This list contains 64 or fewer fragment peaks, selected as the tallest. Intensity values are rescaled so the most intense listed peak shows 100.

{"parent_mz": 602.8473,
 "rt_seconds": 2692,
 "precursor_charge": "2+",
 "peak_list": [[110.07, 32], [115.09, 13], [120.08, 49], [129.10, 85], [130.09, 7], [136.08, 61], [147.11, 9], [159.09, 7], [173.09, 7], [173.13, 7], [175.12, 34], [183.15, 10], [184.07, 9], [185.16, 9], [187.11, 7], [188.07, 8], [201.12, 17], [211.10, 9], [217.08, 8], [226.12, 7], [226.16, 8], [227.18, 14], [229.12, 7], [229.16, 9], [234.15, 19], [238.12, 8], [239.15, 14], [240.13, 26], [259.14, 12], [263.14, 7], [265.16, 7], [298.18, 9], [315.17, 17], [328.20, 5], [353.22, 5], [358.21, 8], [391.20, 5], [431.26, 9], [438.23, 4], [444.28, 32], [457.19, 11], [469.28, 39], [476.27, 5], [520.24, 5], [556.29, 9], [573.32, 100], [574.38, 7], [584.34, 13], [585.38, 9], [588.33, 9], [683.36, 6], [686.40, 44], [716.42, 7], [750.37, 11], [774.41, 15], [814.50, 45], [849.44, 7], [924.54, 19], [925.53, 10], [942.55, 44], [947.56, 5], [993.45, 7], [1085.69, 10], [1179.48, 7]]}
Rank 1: YVQKLPMIGR
Estimated probability: 0.99
Molecular formula: C55H93N15O13S | Theoretical neutral mass: 1203.6798 Da | Precursor error: +0.2 ppm | Explained intensity: 35% | Bond coverage: 6 of 9 | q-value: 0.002 | From protein: TAF6-like RNA polymerase II p300/CBP-associated factor-associated factor 65 kDa subunit 6L (TAF6L, Q9Y6J9) | Residues the ladder does not order: Y1-V2, M7-G9
Fragment ions: 175.12 y1; 476.27 y4; 573.32 y5; 686.40 y6; 814.50 y7; 942.55 y8; 263.14 b2; 391.20 b3; 328.20 y3-NH3; 556.29 y5-NH3; 925.53 y8-NH3; 136.08 imm. Y

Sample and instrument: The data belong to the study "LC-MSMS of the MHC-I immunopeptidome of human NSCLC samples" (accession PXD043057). The analysed material came from Homo sapiens. The sample: material: lung tumor tissue; clinical group: non-small cell lung carcinoma; extract: MHC class I immunoprecipitation (W6/32), eluted peptides. Keep in mind that nobody digested this sample with a protease before measuring it. Source instrument: orbitrap.